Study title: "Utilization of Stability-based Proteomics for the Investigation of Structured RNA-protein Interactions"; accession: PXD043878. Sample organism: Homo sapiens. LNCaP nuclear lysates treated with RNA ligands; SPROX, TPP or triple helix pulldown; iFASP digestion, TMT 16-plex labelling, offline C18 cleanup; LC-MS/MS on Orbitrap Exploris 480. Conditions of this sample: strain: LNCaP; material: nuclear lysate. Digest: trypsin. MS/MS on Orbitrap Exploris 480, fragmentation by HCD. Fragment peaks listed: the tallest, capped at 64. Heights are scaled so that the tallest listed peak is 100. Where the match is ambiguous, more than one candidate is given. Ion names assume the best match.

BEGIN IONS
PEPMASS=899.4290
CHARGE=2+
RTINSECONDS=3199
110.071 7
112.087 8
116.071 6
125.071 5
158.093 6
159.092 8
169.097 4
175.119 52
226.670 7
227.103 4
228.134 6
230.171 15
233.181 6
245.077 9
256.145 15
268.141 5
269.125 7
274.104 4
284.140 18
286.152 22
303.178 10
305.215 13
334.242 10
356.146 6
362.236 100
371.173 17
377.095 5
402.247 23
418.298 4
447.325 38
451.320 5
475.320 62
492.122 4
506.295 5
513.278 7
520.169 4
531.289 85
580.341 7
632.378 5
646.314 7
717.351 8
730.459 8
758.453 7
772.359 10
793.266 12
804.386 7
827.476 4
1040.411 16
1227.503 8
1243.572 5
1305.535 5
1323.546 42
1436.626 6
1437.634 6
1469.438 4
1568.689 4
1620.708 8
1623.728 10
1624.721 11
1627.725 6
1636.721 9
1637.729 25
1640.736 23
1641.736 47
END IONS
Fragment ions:
  175.12 y1 +R
  303.18 y2 +Q
  402.25 y3 +V
  531.29 y4 +E
  646.31 y5 +D
  717.35 y6 +A
  804.39 y7 +S
  1040.41 y9 +SC(+45.99)
  1323.55 y11 +PW
  1436.63 y12 +L
  362.24 b1 +(+304.21)-G
  475.32 b2 +L
  758.45 b4 +PW
  158.09 y1-NH3
  286.15 y2-NH3
  513.28 y4-H2O
  1305.54 y11-H2O
  827.48 b5-H2O
  334.24 a1
  447.33 a2
  730.46 a4
  228.13 int. VQ
  245.08 int. DE
  256.15 int. PW-CO
  274.10 int. SAD
  284.14 int. PW
  371.17 int. PWS
  520.17 int. PWSC(+45.99)
  112.09 imm R-NH3
  159.09 imm W
  305.22 tag ion
  1437.63 y12 M+1
Best match: (+304.21)-GLPWSC(+45.99)SADEVQR 99%
Calculated monoisotopic mass: 1796.8510 Da
Share of listed intensity explained: 68%
Bonds covered: 10 of 12
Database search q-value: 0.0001
Taxon: Homo sapiens
Order not shown by the fragments: P3-W4, S5-C6